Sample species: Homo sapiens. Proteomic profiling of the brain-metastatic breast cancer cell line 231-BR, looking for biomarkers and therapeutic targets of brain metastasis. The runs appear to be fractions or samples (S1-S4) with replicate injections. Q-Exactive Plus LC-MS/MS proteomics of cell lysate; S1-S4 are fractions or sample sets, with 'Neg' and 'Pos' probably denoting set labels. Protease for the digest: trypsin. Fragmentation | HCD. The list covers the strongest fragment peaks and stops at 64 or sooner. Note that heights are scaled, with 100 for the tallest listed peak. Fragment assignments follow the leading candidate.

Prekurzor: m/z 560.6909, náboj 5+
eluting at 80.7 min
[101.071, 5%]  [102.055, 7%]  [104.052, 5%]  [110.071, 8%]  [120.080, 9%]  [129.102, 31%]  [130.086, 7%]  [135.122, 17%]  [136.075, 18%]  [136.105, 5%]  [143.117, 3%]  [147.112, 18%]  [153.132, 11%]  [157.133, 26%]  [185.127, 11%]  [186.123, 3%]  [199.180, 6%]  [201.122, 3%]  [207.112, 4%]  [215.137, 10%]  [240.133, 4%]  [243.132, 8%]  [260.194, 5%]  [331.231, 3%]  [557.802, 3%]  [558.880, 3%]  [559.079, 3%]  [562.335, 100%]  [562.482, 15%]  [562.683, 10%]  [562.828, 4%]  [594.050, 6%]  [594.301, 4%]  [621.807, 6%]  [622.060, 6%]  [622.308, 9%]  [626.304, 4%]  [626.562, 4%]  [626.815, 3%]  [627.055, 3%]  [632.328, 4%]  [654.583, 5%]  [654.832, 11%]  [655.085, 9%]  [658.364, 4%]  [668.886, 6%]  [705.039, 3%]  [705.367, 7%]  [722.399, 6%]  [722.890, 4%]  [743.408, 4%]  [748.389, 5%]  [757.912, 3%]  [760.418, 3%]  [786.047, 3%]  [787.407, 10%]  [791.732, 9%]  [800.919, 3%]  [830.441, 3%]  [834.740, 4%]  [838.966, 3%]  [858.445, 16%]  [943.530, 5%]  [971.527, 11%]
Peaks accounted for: y1 +K 147.11 | y5 632.33 | y6 +K 760.42 | y12²⁺ 743.41 | y13²⁺ +D 800.92 | y17³⁺ 705.04 | y19³⁺ +ME 791.73 | y20³⁺ +E 834.74 | b2 +AL 185.13 | y1-H2O 129.10 | y1-NH3 130.09 | a2 157.13 | imm. Q 101.07 | imm. E 102.06 | imm. M 104.05 | y17³⁺ isotope 705.37
Possible identities:
#1 ALIEMEKQQQDQVDRNIKEAREK - 0.90
PTMs: none
Explained intensity: 27%